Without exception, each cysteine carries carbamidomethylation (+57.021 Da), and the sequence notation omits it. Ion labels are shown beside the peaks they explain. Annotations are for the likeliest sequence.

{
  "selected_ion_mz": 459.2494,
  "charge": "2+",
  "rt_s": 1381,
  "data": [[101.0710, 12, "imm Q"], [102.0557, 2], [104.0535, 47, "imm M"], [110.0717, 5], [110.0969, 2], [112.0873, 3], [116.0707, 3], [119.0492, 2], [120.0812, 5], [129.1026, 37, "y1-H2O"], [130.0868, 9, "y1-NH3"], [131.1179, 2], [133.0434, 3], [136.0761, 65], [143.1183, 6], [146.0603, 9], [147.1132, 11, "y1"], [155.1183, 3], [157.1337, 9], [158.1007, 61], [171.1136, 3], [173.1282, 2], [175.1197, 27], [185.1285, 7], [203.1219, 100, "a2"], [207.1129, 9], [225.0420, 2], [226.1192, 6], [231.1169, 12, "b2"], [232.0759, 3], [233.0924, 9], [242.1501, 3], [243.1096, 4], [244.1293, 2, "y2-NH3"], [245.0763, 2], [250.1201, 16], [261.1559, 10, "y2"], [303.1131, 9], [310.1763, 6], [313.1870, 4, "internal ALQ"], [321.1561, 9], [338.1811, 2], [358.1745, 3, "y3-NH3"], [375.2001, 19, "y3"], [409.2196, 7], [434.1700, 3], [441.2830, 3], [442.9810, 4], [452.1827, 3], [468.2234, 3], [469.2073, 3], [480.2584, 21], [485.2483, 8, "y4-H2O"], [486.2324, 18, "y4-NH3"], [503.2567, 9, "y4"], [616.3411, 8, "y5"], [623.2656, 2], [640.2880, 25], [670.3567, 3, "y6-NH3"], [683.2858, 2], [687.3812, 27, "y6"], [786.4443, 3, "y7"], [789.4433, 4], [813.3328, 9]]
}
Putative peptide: MVALQNNK (prob. 99%)
Mods: none; Formula: C38H68N12O12S; Theoretical neutral mass: 916.4800 Da; Mass error: +4.6 ppm; Bond coverage: 7 of 7; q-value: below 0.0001; From protein: ATP-dependent 6-phosphofructokinase (pfkA, A0A0B7GSK3); Neutral mass: 916.484 Da; Order not shown by the fragments: none

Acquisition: Sample conditions: material: cell pellet. Protein digestion was performed with trypsin. MS used: Q Exactive.